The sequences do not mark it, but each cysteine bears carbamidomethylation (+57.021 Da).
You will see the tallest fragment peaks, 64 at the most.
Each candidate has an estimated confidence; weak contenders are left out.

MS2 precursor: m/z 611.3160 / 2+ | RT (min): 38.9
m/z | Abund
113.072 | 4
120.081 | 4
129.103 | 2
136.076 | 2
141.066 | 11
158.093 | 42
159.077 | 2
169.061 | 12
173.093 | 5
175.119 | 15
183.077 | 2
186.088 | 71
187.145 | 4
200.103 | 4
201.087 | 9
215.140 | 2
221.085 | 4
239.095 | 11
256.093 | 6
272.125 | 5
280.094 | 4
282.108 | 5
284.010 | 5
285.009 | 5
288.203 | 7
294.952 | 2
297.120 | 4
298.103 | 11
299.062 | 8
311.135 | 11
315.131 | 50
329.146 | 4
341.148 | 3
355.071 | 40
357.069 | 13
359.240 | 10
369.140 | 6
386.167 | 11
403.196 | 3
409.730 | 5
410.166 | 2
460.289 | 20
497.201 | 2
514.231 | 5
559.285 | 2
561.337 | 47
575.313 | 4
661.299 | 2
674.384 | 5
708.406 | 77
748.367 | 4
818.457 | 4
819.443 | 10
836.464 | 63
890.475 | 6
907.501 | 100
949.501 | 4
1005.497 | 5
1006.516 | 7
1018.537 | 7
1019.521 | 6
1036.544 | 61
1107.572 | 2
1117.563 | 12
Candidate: NAEAQFTTALR 0.99
Modified residues: none
Elemental formula: C52H84N16O18
Calculated mass: 1220.6149 Da
Share of listed intensity explained: 79%
Taxon: Homo sapiens
Neutral mass: 1220.617 Da
Stretches of unproven order: none
Peak labels: 907.501 y8 | 708.406 y6 | 186.088 b2 | 836.464 y7 | 1036.544 y9 | 315.131 b3 | 561.337 y5 | 158.093 a2 | 460.289 y4 | 175.119 y1 | 169.061 b2-17 | 311.135 int EAQ-18 | 386.167 b4 | 298.103 b3-17 | 359.240 y3 | 819.443 y7-17 | 201.087 int AE | 288.203 y2 | 1018.537 y9-18 | 890.475 y8-17 | 369.140 b4-17 | 1019.521 y9-17 | 514.231 b5 | 409.730 y7-18^2 | 173.093 int TA | 272.125 int AEA | 297.120 b3-18 | 329.146 int EAQ | 120.081 imm F | 200.103 int AQ | 818.457 y7-18 | 183.077 int AE-18 | 1107.572 y10 | 497.201 b5-17 | 661.299 b6

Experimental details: In terms of species, the sample is from Homo sapiens. Fragmentation | HCD.